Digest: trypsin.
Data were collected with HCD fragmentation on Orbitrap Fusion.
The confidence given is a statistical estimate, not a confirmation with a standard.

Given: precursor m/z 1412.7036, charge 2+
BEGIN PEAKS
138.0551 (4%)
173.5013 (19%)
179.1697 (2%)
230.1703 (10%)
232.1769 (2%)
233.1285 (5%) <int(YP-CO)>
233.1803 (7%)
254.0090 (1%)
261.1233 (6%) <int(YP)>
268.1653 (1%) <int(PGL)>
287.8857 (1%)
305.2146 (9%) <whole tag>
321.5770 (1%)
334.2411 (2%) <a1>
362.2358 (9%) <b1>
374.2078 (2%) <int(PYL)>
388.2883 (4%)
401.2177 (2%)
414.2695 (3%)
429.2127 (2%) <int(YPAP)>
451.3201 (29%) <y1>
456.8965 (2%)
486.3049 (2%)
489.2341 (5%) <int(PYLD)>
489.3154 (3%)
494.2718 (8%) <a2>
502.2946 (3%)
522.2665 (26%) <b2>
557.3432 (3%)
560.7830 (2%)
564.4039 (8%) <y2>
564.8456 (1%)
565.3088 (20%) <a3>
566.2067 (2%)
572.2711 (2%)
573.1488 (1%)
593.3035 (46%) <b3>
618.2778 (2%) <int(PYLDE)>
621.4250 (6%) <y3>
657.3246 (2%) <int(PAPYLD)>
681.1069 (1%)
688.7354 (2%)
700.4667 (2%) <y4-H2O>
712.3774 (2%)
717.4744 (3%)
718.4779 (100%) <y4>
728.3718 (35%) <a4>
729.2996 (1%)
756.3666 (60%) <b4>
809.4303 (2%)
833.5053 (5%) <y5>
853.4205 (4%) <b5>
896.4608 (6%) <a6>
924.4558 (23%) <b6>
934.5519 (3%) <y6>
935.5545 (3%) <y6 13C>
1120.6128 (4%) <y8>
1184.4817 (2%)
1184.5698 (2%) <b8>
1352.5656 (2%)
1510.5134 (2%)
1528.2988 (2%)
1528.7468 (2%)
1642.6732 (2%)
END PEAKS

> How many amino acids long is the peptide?
20 amino acid residues.

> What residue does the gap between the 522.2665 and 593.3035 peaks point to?
Here the gap is 71.0370, a match for alanine (A) with its residue mass of 71.0371.

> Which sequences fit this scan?
- [TMTpro]-GC[Carbamidomethyl]AYPAPYLDEYGETDPGLK[TMTpro]: high, 99%

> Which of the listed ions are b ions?
b1, b2, b3, b4, b5, b6 and b8.

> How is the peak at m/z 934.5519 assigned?
Peak m/z 934.5519 -> y6: the last 6 residues (TDPGLK), charge 1+.